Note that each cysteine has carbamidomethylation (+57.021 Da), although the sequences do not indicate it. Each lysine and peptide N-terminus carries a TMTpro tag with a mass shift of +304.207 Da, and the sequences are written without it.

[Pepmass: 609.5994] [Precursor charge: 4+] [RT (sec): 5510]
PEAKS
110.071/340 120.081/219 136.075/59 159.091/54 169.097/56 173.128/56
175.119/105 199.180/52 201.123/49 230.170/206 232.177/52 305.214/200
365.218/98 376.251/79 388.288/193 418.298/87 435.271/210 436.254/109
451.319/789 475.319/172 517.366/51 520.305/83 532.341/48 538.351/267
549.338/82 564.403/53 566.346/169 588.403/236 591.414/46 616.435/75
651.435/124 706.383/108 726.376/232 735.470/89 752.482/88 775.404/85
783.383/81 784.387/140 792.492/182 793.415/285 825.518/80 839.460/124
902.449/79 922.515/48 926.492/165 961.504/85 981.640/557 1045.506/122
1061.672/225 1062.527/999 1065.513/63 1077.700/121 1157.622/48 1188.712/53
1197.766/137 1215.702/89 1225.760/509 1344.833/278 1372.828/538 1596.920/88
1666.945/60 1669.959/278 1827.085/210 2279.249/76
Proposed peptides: {"MIKPFFHSLCDK": "very high"}
Monoisotopic mass: 2434.3687 Da
Precursor mass error: -0.1 ppm
Explained intensity: 44%
Cleavages seen: 10 of 11
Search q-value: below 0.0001
Protein: Thioredoxin (Txn, P10639)
Protein positions: 37-48
Organism: Mus musculus
Labelled peaks:
451.319 y1
981.640 b3
1372.828 b6
1225.760 b5
110.071 Imm-H
1344.833 a6
726.376 y3
1061.672 b4-17
120.081 Imm-F
305.214 cleaved tag
566.346 y2
926.492 y5
1197.766 a5
839.460 y4
436.254 b1
1596.920 b8
549.338 b2
Likely co-fragmented peptide: SQWSPALTISK [z=3] - b2 520.305, y2 538.351, y3 651.435, b3 706.383, y4 752.482, b4 793.415, b6 961.504

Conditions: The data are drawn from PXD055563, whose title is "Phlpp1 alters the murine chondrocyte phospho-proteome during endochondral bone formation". The biological source of the sample is Mus musculus. Experimental condition: material: chondrocytes; extract: total protein (unenriched); fraction: 05. Protease for the digest: trypsin. Acquisition was done on Orbitrap Fusion Lumos.